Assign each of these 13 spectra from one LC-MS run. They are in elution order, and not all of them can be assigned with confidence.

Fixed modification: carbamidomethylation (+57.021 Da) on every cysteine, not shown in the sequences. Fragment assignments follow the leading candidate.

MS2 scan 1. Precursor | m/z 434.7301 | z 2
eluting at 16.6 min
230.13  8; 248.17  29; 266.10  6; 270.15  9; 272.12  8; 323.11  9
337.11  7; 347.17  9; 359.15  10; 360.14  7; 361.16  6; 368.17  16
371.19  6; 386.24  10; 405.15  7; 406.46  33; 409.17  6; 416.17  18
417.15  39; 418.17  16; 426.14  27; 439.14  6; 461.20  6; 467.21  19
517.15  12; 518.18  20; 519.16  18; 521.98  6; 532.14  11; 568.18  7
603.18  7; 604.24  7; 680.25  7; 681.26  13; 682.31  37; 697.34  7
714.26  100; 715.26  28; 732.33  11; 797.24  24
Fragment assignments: none made
Ranking: no reliable match

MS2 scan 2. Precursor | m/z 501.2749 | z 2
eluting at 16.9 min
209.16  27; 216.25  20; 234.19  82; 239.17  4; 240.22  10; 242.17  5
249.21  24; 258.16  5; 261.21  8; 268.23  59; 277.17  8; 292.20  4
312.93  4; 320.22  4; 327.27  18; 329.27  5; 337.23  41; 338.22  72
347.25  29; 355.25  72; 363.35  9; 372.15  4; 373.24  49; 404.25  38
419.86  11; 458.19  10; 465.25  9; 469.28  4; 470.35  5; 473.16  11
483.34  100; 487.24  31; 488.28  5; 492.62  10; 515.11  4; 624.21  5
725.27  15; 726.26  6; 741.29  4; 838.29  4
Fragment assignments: 234.19 [y2]; 741.29 [y7]; 419.86 [y8(2+)]; 261.21 [b2]; 216.25 [y2-H2O]; 492.62 [parent-H2O(2+)]
Ranking:
1) YPGPKPQSK | 0.30

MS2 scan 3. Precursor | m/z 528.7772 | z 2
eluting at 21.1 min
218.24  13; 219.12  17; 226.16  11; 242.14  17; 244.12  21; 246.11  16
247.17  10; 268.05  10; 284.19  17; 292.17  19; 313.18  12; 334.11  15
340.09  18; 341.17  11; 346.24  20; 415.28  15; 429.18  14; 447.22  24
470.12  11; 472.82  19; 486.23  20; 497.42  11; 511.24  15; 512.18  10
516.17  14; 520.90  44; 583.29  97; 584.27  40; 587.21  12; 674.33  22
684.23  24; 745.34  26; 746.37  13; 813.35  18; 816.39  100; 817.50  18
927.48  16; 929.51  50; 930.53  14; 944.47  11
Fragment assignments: none made
Ranking: no reliable match

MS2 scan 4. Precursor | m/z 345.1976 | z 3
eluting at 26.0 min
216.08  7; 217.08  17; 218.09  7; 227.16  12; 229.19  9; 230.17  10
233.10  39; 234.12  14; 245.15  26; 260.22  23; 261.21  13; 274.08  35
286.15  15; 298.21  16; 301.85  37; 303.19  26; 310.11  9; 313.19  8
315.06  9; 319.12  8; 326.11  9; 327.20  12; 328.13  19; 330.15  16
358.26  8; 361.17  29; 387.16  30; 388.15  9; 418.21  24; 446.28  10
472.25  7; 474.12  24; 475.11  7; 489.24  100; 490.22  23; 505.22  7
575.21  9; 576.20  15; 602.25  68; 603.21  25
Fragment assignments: 303.19 [y2]; 418.21 [y3]; 489.24 [y4]; 245.15 [y4(2+)]; 602.25 [y5]; 301.85 [y5(2+)]; 358.26 [y6(2+)]; 319.12 [b3]; 286.15 [y2-NH3]; 472.25 [y4-NH3]; 490.22 [y4 iso1]; 603.21 [y5 iso1]
Ranking:
1) GNFIIADRK | 0.85

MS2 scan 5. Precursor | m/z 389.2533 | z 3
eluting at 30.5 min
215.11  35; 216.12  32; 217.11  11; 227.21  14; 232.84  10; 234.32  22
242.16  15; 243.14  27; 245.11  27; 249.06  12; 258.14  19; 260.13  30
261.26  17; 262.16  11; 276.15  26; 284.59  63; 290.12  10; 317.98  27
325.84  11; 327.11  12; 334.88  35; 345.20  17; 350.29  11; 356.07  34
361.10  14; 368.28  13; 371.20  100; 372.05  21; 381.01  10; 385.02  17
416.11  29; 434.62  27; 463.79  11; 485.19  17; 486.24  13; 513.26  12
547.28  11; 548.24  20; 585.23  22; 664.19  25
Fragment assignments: none made
Ranking: unassigned

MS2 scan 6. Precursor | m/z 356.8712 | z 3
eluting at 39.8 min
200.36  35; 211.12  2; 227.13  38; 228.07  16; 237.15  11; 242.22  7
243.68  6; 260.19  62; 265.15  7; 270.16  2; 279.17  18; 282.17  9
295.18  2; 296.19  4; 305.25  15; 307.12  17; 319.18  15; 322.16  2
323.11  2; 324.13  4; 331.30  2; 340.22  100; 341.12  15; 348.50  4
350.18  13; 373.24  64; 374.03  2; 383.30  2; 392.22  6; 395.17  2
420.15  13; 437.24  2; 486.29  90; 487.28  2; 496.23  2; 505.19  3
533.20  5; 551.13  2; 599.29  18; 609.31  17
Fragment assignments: none made
Ranking: no peptide assigned

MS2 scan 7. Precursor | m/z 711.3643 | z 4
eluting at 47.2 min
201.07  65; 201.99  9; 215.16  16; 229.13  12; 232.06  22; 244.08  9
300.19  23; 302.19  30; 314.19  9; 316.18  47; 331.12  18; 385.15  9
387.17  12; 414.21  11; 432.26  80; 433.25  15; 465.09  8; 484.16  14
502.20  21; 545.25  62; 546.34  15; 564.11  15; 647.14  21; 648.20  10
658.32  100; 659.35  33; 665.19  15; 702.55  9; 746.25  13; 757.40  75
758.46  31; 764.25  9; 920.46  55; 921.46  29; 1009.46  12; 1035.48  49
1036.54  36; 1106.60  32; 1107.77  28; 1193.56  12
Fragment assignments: 658.32 [y5]; 564.11 [y9(2+)]; 757.40 [y13(2+)]; 201.07 [b2]; 314.19 [b3]; 385.15 [b4]; 659.35 [y5 iso1]
Ranking:
1) AEIAEADTSSELIVSEAKNLLGYQYK | 0.90

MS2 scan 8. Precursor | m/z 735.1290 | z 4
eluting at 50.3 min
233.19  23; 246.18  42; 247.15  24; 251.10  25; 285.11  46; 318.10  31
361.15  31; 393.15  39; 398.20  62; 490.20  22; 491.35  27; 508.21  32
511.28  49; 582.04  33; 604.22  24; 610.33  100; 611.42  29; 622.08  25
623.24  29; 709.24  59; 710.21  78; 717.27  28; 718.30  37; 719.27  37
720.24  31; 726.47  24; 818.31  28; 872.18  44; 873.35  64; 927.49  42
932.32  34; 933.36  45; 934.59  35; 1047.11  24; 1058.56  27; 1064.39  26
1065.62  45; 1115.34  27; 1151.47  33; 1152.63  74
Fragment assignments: none made
Ranking: unknown

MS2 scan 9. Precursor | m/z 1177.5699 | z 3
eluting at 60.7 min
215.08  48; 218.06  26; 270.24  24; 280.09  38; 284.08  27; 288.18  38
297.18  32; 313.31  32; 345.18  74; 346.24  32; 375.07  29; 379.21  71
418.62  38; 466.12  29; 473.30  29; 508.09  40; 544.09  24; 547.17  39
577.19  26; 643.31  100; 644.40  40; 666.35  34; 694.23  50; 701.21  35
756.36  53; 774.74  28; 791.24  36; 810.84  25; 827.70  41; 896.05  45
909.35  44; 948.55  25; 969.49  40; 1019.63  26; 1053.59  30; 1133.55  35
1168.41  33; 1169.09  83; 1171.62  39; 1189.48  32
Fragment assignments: none made
Ranking: no confident match

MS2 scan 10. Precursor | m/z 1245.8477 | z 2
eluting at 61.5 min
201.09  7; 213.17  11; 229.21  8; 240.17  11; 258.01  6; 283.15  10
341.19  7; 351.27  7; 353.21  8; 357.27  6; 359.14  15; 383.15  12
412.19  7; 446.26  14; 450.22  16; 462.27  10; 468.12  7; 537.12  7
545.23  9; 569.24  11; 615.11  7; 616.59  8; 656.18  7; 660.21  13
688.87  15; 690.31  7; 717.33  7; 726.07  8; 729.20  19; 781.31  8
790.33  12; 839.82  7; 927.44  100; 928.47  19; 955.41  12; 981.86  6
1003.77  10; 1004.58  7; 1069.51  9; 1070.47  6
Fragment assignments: none made
Ranking: no confident match

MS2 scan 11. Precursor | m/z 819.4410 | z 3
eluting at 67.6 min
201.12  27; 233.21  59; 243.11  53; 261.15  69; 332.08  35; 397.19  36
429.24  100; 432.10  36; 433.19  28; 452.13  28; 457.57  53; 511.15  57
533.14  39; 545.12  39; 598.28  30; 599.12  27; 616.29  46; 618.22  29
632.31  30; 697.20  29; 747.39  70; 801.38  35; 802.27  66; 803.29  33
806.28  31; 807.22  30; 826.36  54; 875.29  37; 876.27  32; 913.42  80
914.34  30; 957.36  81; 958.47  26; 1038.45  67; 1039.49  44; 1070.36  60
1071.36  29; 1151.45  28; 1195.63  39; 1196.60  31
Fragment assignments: 545.12 [y5]; 616.29 [y6]; 913.42 [y9]; 201.12 [b2]; 697.20 [y7-H2O]; 452.13 [b5-H2O]; 914.34 [y9 iso1]
Ranking:
1) EALGVELSIGNLFEAPTVAGLAER | 0.90

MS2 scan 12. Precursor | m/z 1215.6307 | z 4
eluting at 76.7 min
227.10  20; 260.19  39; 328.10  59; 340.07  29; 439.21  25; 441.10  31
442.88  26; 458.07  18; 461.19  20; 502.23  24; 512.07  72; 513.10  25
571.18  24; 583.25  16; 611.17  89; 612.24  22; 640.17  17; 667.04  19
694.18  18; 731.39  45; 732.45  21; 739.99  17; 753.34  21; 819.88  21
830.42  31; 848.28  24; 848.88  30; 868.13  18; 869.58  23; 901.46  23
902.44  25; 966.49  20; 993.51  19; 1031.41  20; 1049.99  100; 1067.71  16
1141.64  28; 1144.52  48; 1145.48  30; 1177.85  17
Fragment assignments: none made
Ranking: no peptide assigned

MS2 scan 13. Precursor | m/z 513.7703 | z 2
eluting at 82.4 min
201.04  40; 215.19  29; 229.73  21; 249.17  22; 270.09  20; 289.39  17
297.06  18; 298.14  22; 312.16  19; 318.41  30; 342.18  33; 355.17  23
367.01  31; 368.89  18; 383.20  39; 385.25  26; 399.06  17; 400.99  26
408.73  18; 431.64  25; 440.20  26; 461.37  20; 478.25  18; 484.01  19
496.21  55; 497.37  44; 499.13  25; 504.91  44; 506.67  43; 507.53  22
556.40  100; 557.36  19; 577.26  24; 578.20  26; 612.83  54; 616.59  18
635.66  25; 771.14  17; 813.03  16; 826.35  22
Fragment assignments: none made
Ranking: unidentified

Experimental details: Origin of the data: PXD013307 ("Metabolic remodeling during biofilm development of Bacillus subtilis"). The origin of the sample is Bacillus subtilis subsp. subtilis NCIB 3610 = ATCC 6051 = DSM 10. Proteins were cut into peptides with trypsin. The experiment used HCD for fragmentation. Fragments were measured at unit resolution, so match them within 0.5 m/z.